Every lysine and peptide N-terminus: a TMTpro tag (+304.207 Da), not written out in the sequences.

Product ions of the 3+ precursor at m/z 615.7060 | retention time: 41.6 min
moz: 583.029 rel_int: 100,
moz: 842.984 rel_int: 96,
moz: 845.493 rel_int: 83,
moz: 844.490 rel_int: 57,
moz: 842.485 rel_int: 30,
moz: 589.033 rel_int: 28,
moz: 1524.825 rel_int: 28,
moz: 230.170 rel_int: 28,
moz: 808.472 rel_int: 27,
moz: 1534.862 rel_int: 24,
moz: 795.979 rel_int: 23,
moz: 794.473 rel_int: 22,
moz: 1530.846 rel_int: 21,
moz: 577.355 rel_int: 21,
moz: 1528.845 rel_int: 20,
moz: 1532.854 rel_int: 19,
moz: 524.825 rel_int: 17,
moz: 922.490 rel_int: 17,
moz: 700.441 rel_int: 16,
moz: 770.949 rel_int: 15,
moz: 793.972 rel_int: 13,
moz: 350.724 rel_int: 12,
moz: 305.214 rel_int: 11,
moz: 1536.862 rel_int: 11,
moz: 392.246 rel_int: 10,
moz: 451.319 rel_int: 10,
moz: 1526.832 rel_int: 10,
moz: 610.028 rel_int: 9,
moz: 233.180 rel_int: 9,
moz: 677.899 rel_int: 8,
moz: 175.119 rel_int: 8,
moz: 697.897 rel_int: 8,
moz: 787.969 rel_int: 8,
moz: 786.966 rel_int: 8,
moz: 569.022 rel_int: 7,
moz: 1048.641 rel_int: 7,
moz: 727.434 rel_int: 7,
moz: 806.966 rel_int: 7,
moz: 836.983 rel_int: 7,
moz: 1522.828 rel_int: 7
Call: SVKGGGGNEK
Est. probability: 0.90
Runners-up: none
Calculated monoisotopic mass: 1844.0937 Da
Error: +1.3 ppm
Intensity explained: 9%
Bond coverage: 4 of 9
Taxon: Homo sapiens
Measured neutral mass: 1844.096 Da
Ion assignments: [(922.490, "y7"), (305.214, "intact tag"), (392.246, "b1"), (451.319, "y1"), (610.028, "prec-NH3+++"), (677.899, "y8++"), (697.897, "b9++"), (727.434, "y9++")]

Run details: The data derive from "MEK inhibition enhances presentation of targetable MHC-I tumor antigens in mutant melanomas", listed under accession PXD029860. In terms of species, the sample is from Homo sapiens. Sample conditions: strain: SK-MEL-28; material: melanoma cells. Enzyme: trypsin. Fragmentation by HCD; spectra measured on Orbitrap Exploris 480.